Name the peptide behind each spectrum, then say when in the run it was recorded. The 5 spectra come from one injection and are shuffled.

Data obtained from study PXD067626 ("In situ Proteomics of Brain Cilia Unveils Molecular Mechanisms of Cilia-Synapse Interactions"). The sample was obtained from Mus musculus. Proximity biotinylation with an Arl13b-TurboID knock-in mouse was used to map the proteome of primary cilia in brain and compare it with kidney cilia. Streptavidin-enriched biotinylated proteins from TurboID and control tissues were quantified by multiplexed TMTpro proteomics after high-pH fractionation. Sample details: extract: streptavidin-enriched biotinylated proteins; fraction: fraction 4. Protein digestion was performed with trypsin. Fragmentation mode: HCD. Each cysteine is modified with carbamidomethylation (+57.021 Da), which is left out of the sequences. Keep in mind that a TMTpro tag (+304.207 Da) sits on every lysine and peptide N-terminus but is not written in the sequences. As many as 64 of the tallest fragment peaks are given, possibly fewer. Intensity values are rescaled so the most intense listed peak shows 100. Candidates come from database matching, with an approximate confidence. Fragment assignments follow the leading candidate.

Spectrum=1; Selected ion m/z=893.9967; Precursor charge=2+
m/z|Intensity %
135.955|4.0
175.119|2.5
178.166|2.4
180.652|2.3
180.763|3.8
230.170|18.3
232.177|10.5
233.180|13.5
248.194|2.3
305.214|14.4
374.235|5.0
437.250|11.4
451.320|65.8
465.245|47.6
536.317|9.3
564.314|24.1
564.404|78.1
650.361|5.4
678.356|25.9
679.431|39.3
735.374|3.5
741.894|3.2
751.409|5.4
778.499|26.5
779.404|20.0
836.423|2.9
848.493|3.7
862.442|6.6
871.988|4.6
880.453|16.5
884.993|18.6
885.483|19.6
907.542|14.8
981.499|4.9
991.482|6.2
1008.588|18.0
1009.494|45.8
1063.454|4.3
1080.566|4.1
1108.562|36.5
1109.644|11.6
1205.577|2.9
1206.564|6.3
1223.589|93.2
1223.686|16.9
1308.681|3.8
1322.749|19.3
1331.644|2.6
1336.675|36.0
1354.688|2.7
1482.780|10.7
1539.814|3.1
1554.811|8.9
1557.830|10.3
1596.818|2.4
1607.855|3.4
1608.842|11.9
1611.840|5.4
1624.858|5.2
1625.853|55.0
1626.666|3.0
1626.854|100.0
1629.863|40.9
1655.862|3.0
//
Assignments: 451.320 [y1 +K]; 564.404 [y2 +I]; 679.431 [y3 +D]; 778.499 [y4 +V]; 907.542 [y5 +E]; 1008.588 [y6 +T]; 1109.644 [y7 +T]; 1223.686 [y8 +N]; 1322.749 [y9 +V]; 465.245 [b1 +C]; 564.314 [b2 +V]; 678.356 [b3 +N]; 779.404 [b4 +T]; 880.453 [b5 +T]; 1009.494 [b6 +E]; 1108.562 [b7 +V]; 1223.589 [b8 +D]; 1336.675 [b9 +I]; 862.442 [b5-H2O]; 991.482 [b6-H2O]; 1205.577 [b8-H2O]; 1206.564 [b8-NH3]; 437.250 [a1]; 536.317 [a2]; 650.361 [a3]; 751.409 [a4]; 981.499 [a6]; 1080.566 [a7]; 1308.681 [a9]; 884.993 [precursor-H2O++]; 885.483 [precursor-NH3++]; 305.214 [whole tag]
Putative peptide: CVNTTEVDIK
P(correct): 0.99
RT (min): 46.0

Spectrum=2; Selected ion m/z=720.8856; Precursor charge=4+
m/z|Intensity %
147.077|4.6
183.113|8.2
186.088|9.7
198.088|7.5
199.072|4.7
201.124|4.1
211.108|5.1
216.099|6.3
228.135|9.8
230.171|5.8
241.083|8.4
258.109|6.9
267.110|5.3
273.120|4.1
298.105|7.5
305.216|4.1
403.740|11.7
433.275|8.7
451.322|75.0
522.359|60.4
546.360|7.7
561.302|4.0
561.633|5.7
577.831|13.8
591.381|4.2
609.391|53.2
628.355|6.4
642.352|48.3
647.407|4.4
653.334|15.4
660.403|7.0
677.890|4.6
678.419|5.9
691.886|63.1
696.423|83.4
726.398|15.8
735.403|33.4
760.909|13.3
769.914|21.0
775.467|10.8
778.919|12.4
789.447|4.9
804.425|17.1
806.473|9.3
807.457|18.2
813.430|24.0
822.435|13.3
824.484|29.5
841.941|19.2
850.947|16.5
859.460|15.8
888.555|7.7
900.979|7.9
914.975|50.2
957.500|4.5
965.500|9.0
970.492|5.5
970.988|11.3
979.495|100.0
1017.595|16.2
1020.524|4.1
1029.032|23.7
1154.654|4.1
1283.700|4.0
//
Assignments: 451.322 [y1 +K]; 522.359 [y2 +A]; 609.391 [y3 +S]; 696.423 [y4 +S]; 824.484 [y5 +Q]; 433.275 [b1 +Q]; 546.360 [b2 +I]; 647.407 [b3 +T]; 775.467 [b4 +Q]; 888.555 [b5 +I]; 1017.595 [b6 +E]; 1154.654 [b7 +H]; 577.831 [b7++]; 1283.700 [b8 +E]; 642.352 [b8++]; 691.886 [b9++ +V]; 735.403 [b10++ +S]; 778.919 [b11++ +S]; 822.435 [b12++ +S]; 850.947 [b13++ +G]; 914.975 [b14++ +Q]; 979.495 [b15++ +E]; 1029.032 [b16++ +V]; 591.381 [y3-H2O]; 678.419 [y4-H2O]; 806.473 [y5-H2O]; 807.457 [y5-NH3]; 403.740 [y5-H2O++]; 726.398 [b10-H2O++]; 769.914 [b11-H2O++]; 813.430 [b12-H2O++]; 841.941 [b13-H2O++]; 970.492 [b15-H2O++]; 970.988 [b15-NH3++]; 1020.524 [b16-NH3++]; 186.088 [int GQ]; 198.088 [int QS-H2O]; 216.099 [int QS]; 228.135 [int VQ]; 258.109 [int QE]; 267.110 [int EH]; 273.120 [int SGQ]; 305.216 [whole tag]
Putative peptide: QITQIEHEVSSSGQEVQSSAK
P(correct): 0.99
RT (min): 62.7

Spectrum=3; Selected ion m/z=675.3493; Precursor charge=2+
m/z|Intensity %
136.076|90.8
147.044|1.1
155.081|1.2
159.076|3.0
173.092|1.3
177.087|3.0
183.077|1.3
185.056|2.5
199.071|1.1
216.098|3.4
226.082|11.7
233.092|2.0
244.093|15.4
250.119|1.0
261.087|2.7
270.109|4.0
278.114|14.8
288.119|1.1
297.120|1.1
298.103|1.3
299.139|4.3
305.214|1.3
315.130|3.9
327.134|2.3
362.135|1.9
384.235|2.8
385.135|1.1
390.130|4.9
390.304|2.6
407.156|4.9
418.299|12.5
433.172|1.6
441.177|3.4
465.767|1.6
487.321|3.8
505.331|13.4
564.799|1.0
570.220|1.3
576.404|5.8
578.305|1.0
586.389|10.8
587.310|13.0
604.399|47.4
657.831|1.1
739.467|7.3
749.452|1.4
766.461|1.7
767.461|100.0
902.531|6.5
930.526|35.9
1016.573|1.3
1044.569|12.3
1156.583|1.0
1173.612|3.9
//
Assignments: 177.087 [y2 +AS]; 418.299 [b1 +I]; 505.331 [b2 +S]; 604.399 [b3 +V]; 767.461 [b4 +Y]; 930.526 [b5 +Y]; 1044.569 [b6 +N]; 1173.612 [b7 +E]; 159.076 [y2-H2O]; 288.119 [y3-H2O]; 487.321 [b2-H2O]; 586.389 [b3-H2O]; 749.452 [b4-H2O]; 1156.583 [b7-NH3]; 390.304 [a1]; 576.404 [a3]; 739.467 [a4]; 902.531 [a5]; 1016.573 [a6]; 216.098 [int NE-CO]; 226.082 [int NE-H2O]; 244.093 [int NE]; 250.119 [int YN-CO]; 278.114 [int YN]; 297.120 [int NEA-H2O]; 299.139 [int YY-CO]; 315.130 [int NEA]; 327.134 [int YY]; 407.156 [int YNE]; 441.177 [int YYN]; 570.220 [int YYNE]; 136.076 [Imm-Y]; 305.214 [whole tag]
Putative peptide: ISVYYNEAS
P(correct): 0.99
RT (min): 52.2

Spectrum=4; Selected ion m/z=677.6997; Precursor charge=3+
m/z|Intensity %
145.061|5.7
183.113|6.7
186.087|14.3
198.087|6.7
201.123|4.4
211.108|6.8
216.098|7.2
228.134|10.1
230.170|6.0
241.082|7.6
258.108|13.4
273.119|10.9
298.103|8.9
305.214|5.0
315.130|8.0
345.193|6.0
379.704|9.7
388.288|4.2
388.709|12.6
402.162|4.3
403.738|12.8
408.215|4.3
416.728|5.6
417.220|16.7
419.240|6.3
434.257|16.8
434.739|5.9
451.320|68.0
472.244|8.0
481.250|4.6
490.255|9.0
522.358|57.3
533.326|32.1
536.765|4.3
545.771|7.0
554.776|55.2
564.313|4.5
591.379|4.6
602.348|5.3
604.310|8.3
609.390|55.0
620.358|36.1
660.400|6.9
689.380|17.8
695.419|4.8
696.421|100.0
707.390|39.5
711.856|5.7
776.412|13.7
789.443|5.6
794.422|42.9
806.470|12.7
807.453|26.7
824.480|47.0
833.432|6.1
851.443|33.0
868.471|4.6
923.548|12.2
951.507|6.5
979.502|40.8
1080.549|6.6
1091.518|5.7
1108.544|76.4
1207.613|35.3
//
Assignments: 451.320 [y1 +K]; 522.358 [y2 +A]; 609.390 [y3 +S]; 696.421 [y4 +S]; 824.480 [y5 +Q]; 923.548 [y6 +V]; 434.257 [b1 +E]; 533.326 [b2 +V]; 620.358 [b3 +S]; 707.390 [b4 +S]; 794.422 [b5 +S]; 851.443 [b6 +G]; 979.502 [b7 +Q]; 1108.544 [b8 +E]; 1207.613 [b9 +V]; 591.379 [y3-H2O]; 806.470 [y5-H2O]; 807.453 [y5-NH3]; 403.738 [y5-H2O++]; 602.348 [b3-H2O]; 689.380 [b4-H2O]; 776.412 [b5-H2O]; 833.432 [b6-H2O]; 1091.518 [b8-NH3]; 951.507 [a7]; 1080.549 [a8]; 145.061 [int SG]; 186.087 [int GQ]; 198.087 [int QS-H2O]; 216.098 [int QS]; 228.134 [int VQ]; 258.108 [int QE]; 273.119 [int SGQ]; 315.130 [int GQE]; 402.162 [int SGQE]; 305.214 [whole tag]
Putative peptide: EVSSSGQEVQSSAK
P(correct): 0.99
RT (min): 22.2

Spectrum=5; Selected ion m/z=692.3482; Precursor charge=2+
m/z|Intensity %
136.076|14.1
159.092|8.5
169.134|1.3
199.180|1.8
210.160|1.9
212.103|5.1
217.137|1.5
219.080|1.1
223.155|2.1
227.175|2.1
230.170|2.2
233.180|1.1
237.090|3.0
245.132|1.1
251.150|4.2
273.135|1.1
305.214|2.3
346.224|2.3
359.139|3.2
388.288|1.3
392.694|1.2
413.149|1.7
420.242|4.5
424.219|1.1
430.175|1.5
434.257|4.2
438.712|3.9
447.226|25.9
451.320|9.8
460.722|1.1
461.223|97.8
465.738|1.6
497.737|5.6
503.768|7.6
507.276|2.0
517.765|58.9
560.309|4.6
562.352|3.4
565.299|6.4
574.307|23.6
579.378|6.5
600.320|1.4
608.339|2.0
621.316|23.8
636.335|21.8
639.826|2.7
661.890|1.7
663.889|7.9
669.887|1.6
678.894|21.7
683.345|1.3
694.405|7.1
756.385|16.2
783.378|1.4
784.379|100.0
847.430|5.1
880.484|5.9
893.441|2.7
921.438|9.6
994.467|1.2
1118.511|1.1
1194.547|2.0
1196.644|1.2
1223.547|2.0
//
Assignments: 237.090 [y2 +MS]; 600.320 [y5 +HLL]; 420.242 [b1 +D]; 507.276 [b2 +S]; 621.316 [b3 +N]; 784.379 [b4 +Y]; 921.438 [b5 +H]; 461.223 [b5++]; 517.765 [b6++ +L]; 574.307 [b7++ +L]; 639.826 [b8++ +M]; 219.080 [y2-H2O]; 565.299 [b7-H2O++]; 756.385 [a4]; 893.441 [a5]; 683.345 [precursor-H2O++]; 199.180 [int LL-CO]; 217.137 [int LM-CO]; 223.155 [int HL-CO]; 227.175 [int LL]; 245.132 [int LM]; 251.150 [int HL]; 136.076 [Imm-Y]; 305.214 [whole tag]
Putative peptide: DSNYHLLMS
P(correct): 0.99
RT (min): 48.6